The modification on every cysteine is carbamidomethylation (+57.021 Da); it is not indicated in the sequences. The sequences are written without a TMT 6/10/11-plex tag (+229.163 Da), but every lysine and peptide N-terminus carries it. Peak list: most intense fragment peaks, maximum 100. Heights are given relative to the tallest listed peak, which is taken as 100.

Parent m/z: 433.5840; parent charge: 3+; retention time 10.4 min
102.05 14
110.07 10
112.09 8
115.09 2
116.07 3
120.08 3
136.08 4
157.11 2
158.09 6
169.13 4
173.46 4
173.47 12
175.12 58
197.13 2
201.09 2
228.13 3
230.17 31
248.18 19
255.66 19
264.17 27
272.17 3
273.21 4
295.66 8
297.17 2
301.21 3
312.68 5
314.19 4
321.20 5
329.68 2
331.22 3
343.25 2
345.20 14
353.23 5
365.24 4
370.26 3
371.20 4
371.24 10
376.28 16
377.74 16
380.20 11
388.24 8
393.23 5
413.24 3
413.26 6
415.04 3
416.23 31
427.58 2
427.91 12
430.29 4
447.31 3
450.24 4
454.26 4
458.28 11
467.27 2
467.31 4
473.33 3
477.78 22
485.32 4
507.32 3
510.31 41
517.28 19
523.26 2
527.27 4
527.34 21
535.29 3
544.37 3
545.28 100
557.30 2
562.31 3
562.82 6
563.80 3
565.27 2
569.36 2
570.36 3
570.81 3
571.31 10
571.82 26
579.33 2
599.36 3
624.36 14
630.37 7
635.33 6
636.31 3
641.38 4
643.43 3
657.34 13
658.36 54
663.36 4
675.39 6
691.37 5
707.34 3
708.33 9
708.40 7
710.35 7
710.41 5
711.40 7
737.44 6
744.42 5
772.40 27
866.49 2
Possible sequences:
1. DAELNPVRR [99%]
Chemical formula: C52[13C]4H96N17[15N]O17
Share of listed intensity explained: 65%
Backbone bonds with an ion: 8 of 8
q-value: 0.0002
Protein: Uncharacterized protein (CTHT_0013540, G0S1G7)
Protein positions: 800-808
Assigned peaks: y(1)+ +R at 175.12, y(2)+ +R at 331.22, y(3)+ +V at 430.29, y(4)+ +P at 527.34, y(4)++ at 264.17, y(5)+ +N at 641.38, y(5)++ at 321.20, y(6)++ +L at 377.74, y(8)++ +AE at 477.78, b(1)+ +D at 345.20, b(2)+ +A at 416.23, b(3)+ +E at 545.28, b(4)+ +L at 658.36, b(5)+ +N at 772.40, b(8)++ +PVR at 562.82, y(1)-H2O+ at 157.11, y(1)-NH3+ at 158.09, y(2)-NH3+ at 314.19, y(3)-NH3+ at 413.26, y(4)-NH3+ at 510.31, y(4)-NH3++ at 255.66, y(5)-NH3+ at 624.36, y(5)-NH3++ at 312.68, y(6)-NH3+ at 737.44, y(7)-NH3+ at 866.49, b(3)-H2O+ at 527.27, a(2)+ at 388.24, a(3)+ at 517.28, a(4)+ at 630.37, parent-H2O+++ at 427.58, parent-NH3+++ at 427.91, int. PV-CO at 169.13, int. PV at 197.13, int. AE at 201.09, int. LN at 228.13, int. PVR at 353.23, int. NPVR at 467.27, Imm-E at 102.05, Imm-R-NH3 at 112.09, whole tag at 230.17

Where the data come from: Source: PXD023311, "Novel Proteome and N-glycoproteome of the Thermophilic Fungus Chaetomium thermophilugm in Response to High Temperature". Sample origin: Thermochaetoides thermophila. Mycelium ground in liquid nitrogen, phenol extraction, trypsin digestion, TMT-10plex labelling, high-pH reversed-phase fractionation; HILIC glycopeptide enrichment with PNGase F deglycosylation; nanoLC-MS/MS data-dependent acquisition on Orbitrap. Sample details: strain: CGMCC 3.17990; material: mycelium; medium: CCM medium; time: 3 days growth; temperature: 30, 50 and 55 °C mixed in one TMT set; fraction: 15. Digestion was done with trypsin. The mass spectrometer used was Q Exactive Plus, with HCD as the fragmentation method.